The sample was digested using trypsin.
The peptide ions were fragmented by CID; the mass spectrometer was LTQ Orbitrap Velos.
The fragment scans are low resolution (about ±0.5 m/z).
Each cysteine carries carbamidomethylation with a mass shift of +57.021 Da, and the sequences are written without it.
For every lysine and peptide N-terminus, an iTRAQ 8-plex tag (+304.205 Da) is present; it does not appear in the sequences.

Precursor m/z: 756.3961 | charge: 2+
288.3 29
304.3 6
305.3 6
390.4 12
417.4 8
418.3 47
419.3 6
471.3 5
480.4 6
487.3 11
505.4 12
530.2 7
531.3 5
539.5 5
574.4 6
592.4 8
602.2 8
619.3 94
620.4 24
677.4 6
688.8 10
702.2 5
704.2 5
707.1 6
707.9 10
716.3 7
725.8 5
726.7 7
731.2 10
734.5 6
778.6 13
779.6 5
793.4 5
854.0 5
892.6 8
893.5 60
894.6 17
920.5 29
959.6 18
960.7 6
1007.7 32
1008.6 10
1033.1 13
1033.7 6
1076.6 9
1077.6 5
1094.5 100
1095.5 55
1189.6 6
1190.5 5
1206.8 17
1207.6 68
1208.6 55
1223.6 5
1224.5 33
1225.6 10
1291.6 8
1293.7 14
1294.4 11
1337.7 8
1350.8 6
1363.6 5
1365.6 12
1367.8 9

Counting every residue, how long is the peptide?
A total of 11 residues.

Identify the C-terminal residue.
Residue: arginine (R).

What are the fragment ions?
288.3 y2 +LR | 417.4 y3 +E | 619.3 y5 +TT | 734.5 y6 +D | 920.5 y8 +GE | 1007.7 y9 +S | 1094.5 y10 +S | 418.3 b1 +L | 505.4 b2 +S | 592.4 b3 +S | 778.6 b5 +GE | 893.5 b6 +D | 1224.5 b9 +TTE | 1337.7 b10 +L | 1076.6 y10-18 | 487.3 b2-18 | 574.4 b3-18 | 390.4 a1 | 419.3 b1 isotope | 620.4 y5 isotope | 779.6 b5 isotope | 894.6 b6 isotope | 1008.6 y9 isotope | 1225.6 b9 isotope

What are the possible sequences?
  LSSGEDTTELR (high)

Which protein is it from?
RNA binding motif protein 27 (Rbm27, A0ABK0L4J7, Rattus norvegicus), residues 900 to 910 (shared; other genes: 1).

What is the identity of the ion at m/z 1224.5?
The annotation at m/z 1224.5 is b9, which stands for the first 9 residues (LSSGEDTTE), charge 1+.

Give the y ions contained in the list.
y2, y3, y5, y6, y8, y9 and y10.